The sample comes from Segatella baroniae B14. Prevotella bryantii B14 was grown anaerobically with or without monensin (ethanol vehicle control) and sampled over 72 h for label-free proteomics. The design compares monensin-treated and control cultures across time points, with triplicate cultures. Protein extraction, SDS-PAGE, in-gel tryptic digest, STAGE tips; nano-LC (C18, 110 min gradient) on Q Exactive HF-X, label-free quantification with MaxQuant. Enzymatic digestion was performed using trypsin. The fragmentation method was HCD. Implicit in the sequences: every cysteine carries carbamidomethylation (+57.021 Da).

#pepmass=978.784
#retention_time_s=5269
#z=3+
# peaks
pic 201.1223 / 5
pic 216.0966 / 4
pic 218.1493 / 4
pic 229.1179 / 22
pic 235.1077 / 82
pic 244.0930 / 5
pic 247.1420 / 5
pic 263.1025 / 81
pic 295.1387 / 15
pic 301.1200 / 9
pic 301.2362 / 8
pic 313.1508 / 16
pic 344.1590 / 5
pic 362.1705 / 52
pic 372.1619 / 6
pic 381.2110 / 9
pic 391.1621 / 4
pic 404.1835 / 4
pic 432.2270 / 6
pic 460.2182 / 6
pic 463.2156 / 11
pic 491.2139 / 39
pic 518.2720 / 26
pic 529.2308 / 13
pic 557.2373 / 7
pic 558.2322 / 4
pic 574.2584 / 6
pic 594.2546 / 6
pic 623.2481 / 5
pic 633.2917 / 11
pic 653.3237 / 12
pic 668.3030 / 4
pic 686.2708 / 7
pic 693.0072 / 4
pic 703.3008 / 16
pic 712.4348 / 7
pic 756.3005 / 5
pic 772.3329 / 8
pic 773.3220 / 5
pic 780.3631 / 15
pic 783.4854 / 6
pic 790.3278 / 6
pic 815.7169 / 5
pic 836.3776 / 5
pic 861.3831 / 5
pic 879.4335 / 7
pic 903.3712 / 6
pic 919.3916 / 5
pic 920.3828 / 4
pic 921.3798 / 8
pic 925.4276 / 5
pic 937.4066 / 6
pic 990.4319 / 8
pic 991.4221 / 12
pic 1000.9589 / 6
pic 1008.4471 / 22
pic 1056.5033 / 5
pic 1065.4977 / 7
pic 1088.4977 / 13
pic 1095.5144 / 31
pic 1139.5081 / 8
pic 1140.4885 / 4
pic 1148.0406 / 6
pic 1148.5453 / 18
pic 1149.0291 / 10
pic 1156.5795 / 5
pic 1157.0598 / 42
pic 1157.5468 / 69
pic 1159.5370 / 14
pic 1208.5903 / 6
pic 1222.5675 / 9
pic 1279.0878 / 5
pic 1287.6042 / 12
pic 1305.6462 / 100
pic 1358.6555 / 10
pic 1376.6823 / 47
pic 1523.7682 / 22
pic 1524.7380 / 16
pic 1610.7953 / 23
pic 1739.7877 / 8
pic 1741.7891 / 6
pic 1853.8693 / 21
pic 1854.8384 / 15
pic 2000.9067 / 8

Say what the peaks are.
201.1223 y2-NH3; 216.0966 internal-SQ; 218.1493 y2; 229.1179 internal-VE; 235.1077 a2; 244.0930 internal-NE; 247.1420 internal-FV; 263.1025 b2; 295.1387 internal-PSQ-H2O; 313.1508 internal-PSQ; 344.1590 b3-H2O; 362.1705 b3; 381.2110 y3; 391.1621 internal-FNE; 460.2182 internal-PSQF; 463.2156 a4; 491.2139 b4; 518.2720 y4; 574.2584 internal-PSQFN; 633.2917 y5; 653.3237 y11++; 703.3008 internal-PSQFNE; 780.3631 y6; 879.4335 y7; 1000.9589 y17++; 1056.5033 y18-NH3++; 1095.5144 y9; 1148.0406 y20-H2O++; 1148.5453 y20-NH3++; 1157.0598 y20++; 1208.5903 y10; 1222.5675 y21++; 1305.6462 y11; 1358.6555 y12-H2O; 1376.6823 y12; 1523.7682 y13; 1610.7953 y14; 1853.8693 y16; 2000.9067 y17

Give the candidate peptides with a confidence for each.
DFVEMPSQFNESFAPISEVFDHYAK, 99%

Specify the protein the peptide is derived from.
Peptidyl-dipeptidase Dcp (dcp, D8DSV3), residues 499 to 523.

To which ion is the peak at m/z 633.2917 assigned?
At m/z 633.2917 the ion is y5, which denotes the last 5 residues (DHYAK), charge 1+.